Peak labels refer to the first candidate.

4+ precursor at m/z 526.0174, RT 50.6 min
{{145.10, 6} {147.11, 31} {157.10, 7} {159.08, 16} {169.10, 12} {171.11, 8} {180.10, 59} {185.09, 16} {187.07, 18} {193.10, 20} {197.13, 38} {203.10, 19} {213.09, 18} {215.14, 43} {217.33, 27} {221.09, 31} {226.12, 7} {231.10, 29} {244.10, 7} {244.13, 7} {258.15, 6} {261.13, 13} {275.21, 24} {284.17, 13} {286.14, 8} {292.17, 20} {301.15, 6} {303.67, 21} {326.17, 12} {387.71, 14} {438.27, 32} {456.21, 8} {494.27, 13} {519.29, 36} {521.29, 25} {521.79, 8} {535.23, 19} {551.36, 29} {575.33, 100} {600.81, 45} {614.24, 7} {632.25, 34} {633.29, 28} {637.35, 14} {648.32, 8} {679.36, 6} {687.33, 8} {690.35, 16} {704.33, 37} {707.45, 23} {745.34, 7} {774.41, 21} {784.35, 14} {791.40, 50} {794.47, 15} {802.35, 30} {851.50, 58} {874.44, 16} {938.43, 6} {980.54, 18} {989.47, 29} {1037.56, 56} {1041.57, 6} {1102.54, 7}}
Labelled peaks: 147.11 y1, 226.12 b2-18, 244.10 internal GEG, 244.13 b2, 275.21 y2, 286.14 internal DGL, 301.15 internal GSGV, 438.27 y3, 519.29 y10^2, 551.36 y4, 600.81 y11^2, 614.24 b6-18, 632.25 b6, 707.45 y6, 745.34 b7, 784.35 b8-18, 794.47 y7, 802.35 b8, 851.50 y8, 980.54 y9, 1037.56 y10
Candidate peptides:
1) N(deam)KSEDGLGVYGEGSGVIYKK, 98%
Modifications: deamidation on N1; Elemental formula: C92H145N23O33; Monoisotopic mass: 2100.0375 Da; Bonds covered: 14 of 19; Neutral mass: 2100.040 Da; Order taken from the database: N1-K2, S3-G6, G15-V16

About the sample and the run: The sample originates from Streptococcus mutans serotype C. Sample details: material: cytoplasmic membrane; medium: Terleckyj defined medium; genotype: wild type. Enzymatic digestion was performed using trypsin. Mass spectrometer: Q Exactive HF.